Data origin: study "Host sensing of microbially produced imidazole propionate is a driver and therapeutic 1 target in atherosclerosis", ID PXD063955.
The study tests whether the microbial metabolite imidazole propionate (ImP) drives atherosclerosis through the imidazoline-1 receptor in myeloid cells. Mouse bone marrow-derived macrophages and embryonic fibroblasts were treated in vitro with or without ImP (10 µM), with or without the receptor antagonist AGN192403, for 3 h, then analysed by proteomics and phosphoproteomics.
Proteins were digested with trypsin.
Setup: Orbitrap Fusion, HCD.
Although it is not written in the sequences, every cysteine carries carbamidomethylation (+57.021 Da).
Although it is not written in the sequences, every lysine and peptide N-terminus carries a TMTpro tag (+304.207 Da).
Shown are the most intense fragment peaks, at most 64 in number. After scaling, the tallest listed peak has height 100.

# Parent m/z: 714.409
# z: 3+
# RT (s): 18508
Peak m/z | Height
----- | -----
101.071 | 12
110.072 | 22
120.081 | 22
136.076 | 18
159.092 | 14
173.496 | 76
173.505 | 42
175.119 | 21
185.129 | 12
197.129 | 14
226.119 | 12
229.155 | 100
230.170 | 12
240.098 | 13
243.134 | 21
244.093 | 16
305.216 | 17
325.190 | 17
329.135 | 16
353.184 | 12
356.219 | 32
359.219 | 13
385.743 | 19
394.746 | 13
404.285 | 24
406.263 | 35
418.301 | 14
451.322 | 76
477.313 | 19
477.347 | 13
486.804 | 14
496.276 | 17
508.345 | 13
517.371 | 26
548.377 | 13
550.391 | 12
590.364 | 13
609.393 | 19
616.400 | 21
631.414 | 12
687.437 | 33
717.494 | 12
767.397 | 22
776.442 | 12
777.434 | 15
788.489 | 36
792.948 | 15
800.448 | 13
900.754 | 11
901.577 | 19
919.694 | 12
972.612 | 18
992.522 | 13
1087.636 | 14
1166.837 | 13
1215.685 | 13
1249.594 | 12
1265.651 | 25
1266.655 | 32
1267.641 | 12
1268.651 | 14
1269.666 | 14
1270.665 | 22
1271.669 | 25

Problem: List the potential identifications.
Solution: TPLATIADQQQLQLSPL, 99%

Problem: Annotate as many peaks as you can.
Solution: 101.071 is immonium Q; 229.155 is y2; 305.216 is cleaved tag; 406.263 is b1; 616.400 is b3; 687.437 is b4; 788.489 is b5; 901.577 is b6; 972.612 is b7; 1087.636 is b8; 1215.685 is b9

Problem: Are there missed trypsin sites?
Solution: None were missed.

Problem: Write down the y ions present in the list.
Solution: y2.